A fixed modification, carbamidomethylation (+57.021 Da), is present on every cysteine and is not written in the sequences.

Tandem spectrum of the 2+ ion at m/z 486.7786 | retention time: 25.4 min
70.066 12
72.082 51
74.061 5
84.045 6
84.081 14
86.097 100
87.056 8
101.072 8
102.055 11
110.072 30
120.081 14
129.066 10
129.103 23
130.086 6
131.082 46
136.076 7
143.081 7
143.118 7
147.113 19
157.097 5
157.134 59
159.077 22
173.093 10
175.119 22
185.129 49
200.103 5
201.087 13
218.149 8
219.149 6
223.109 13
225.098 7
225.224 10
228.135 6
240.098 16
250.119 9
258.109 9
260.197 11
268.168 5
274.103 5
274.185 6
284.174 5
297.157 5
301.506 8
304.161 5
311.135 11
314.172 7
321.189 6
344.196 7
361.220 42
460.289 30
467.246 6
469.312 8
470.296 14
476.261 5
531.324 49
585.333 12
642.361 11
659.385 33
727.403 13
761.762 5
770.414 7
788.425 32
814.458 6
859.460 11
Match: LAEQAVSVR, confident, 99%
Theoretical neutral mass: 971.5400 Da; Precursor error: +2.7 ppm; Explained intensity: 59%; Bond coverage: 8 of 8; Neutral mass: 971.543 Da; Order taken from the database: none
Explained peaks:
immonium L/I: 86.097
a2: 157.134
immonium V: 72.082
b2: 185.129
y5: 531.324
y3: 361.220
y6: 659.385
y7: 788.425
y4: 460.289
y1: 175.119
internal EQ-H2O: 240.098
internal AE: 201.087
y6-NH3: 642.361
immonium E: 102.055
y8: 859.460
internal AE-CO: 173.093
internal EQ: 258.109
immonium Q: 101.072
y7-H2O: 770.414
b3: 314.172
y3-NH3: 344.196
immonium E-H2O: 84.045
y2: 274.185
y6-H2O++: 321.189
internal QA: 200.103

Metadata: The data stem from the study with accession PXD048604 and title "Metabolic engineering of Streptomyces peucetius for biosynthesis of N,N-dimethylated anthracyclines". Sample: Streptomyces peucetius subsp. caesius. Proteolytic enzyme: trypsin. The fragmentation method was HCD, and the measurements were made on Q Exactive HF.